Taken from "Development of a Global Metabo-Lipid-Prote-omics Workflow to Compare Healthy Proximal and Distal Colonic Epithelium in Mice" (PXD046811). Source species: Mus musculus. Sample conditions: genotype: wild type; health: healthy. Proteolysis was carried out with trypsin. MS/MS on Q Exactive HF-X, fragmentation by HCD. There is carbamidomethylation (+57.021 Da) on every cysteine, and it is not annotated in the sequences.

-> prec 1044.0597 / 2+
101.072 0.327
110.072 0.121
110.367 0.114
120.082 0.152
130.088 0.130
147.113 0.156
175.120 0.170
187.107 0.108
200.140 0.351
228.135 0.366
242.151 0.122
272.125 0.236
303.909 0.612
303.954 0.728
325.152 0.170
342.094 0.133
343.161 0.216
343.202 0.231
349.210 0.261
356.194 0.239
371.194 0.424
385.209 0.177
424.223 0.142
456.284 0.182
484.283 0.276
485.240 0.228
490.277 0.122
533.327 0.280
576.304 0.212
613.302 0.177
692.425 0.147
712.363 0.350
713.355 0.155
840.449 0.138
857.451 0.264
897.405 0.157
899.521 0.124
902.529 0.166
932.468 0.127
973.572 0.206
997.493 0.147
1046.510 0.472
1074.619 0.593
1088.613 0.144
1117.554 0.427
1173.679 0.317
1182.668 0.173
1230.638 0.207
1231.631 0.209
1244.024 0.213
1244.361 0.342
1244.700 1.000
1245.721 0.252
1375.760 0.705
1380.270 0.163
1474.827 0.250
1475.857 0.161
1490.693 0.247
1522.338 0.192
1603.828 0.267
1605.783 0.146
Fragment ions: Imm-Q (101.072) | y1-NH3 (130.088) | y1 (147.113) | a2 (200.140) | b2 (228.135) | y3 (349.210) | b3 (356.194) | b4 (485.240) | y5 (533.327) | b5 (613.302) | b6 (712.363) | y16-H2O 2+ (857.451) | b8-NH3 (897.405) | y8 (902.529) | y9 (973.572) | y10 (1074.619) | y11 (1173.679) | y12 (1244.700) | y13 (1375.760) | y14 (1474.827)
Shortlist:
* NLQEQVMAVTAQIQALTTK (very high)
Calculated mass: 2086.1092 Da | Precursor mass error: -2.1 ppm | Matched intensity: 42% | Bond coverage: 13 of 18 | Taxon: Mus musculus | Neutral mass: 2086.105 Da | Order not shown by the fragments: N1-L2, Q12-Q14, A15-L16
Likely co-fragmented peptide: GVDVIIEMLANENLSNDLK, 2+, precursor 1044.04. Ions: b3 (272.125) | b4 (371.194) | y5 (576.304) | y8 (932.468) | y9 (1046.510) | y10 (1117.554) | y11 (1230.638)